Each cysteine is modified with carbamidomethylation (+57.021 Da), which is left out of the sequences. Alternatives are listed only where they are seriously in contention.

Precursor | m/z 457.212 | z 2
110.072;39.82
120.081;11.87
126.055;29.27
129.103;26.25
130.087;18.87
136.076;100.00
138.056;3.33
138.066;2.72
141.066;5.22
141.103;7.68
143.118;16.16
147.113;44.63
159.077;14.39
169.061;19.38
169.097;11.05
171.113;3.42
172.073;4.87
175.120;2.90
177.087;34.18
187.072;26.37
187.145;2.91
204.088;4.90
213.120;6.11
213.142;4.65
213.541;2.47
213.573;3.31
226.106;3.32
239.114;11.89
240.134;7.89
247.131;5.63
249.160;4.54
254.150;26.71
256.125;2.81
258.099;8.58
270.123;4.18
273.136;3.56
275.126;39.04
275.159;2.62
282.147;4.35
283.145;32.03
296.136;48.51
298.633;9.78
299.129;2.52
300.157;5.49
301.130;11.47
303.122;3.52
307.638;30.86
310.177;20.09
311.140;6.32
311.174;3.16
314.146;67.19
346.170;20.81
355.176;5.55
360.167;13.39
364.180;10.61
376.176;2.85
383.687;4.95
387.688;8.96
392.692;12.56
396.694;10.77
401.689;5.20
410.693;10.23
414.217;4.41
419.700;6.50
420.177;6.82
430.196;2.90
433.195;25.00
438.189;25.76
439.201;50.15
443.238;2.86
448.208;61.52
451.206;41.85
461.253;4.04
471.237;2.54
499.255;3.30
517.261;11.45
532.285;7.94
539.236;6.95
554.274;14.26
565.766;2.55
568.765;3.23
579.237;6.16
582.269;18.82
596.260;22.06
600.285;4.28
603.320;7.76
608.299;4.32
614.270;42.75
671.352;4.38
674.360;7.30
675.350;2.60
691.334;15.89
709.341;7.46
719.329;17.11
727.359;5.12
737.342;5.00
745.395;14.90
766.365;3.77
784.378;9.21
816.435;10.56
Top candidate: EGIYHHTG
Conf.: 0.99
Modifications: none
Formula: C40H56N12O13
Monoisotopic mass: 912.4090 Da
Matched intensity: 61%
Bond coverage: 7 of 7
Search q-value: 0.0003
From protein: Dipeptidyl peptidase 1 (ctsc, Q6P2V1)
Location: 377-384
Cleavage: one end was not made by the enzyme
Order not shown by the fragments: none
What each peak is: [(177.087, "y2"), (314.146, "y3"), (451.206, "y4"), (226.106, "y4(2+)"), (614.270, "y5"), (307.638, "y5(2+)"), (727.359, "y6"), (364.180, "y6(2+)"), (784.378, "y7"), (392.692, "y7(2+)"), (187.072, "b2"), (300.157, "b3"), (600.285, "b5"), (737.342, "b6"), (419.700, "b7(2+)"), (296.136, "y3-H2O"), (433.195, "y4-H2O"), (596.260, "y5-H2O"), (298.633, "y5-H2O(2+)"), (709.341, "y6-H2O"), (355.176, "y6-H2O(2+)"), (766.365, "y7-H2O"), (383.687, "y7-H2O(2+)"), (169.061, "b2-H2O"), (282.147, "b3-H2O"), (582.269, "b5-H2O"), (719.329, "b6-H2O"), (360.167, "b6-H2O(2+)"), (410.693, "b7-H2O(2+)"), (159.077, "a2"), (448.208, "precursor-H2O(2+)"), (143.118, "GI-CO internal"), (171.113, "GI internal"), (239.114, "HT internal"), (247.131, "HH-CO internal"), (273.136, "YH-CO internal"), (275.126, "HH internal"), (301.130, "YH internal"), (376.176, "HHT internal"), (414.217, "IYH internal"), (438.189, "YHH internal"), (471.237, "GIYH internal"), (539.236, "YHHT internal"), (110.072, "imm H"), (136.076, "imm Y")]

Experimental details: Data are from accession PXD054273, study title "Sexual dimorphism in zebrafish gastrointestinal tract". The sample was prepared from Danio rerio. Recorded for this sample: material: gastrointestinal tract. The protease used was trypsin. Run on Q Exactive HF, fragmented with HCD.